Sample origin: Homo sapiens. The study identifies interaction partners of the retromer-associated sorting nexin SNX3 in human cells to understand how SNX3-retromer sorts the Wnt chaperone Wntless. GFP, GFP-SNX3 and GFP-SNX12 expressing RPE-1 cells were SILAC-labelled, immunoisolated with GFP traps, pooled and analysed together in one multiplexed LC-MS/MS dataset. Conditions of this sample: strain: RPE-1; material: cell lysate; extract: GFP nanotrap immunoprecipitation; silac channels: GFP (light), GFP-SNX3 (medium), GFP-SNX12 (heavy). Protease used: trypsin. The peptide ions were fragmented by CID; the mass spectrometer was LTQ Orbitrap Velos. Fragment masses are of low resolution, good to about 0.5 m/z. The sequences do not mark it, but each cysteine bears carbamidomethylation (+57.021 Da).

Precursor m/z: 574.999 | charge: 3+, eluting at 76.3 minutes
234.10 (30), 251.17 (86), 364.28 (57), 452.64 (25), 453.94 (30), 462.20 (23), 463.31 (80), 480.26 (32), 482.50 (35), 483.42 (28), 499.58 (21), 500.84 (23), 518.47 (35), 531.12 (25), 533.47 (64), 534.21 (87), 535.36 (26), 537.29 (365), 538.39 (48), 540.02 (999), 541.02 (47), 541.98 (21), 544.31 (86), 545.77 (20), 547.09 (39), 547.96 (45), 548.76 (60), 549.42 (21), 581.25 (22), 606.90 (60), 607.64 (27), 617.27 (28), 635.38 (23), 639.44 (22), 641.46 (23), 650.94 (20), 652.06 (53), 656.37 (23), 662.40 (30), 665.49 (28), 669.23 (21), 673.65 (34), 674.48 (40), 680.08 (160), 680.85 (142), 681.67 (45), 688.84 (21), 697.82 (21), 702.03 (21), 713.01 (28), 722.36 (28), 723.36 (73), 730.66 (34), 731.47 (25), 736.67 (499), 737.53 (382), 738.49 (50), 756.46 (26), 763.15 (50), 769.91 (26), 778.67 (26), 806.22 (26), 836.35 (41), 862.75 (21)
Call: LHLFASEQR[+6.0201]EEIIK[+4.0251]
How sure: 99%
Matched intensity: 27%; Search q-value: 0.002; Protein: DnaJ homolog subfamily C member 13 (DNAJC13, O75165); Location: 179-192; Measured neutral mass: 1721.975 Da
Peak labels: 251.17 = b2, 364.28 = b3, 463.31 = y7^2+, 537.29 = y13^3+, 635.38 = y5, 680.08 = y11^2+, 736.67 = y12^2+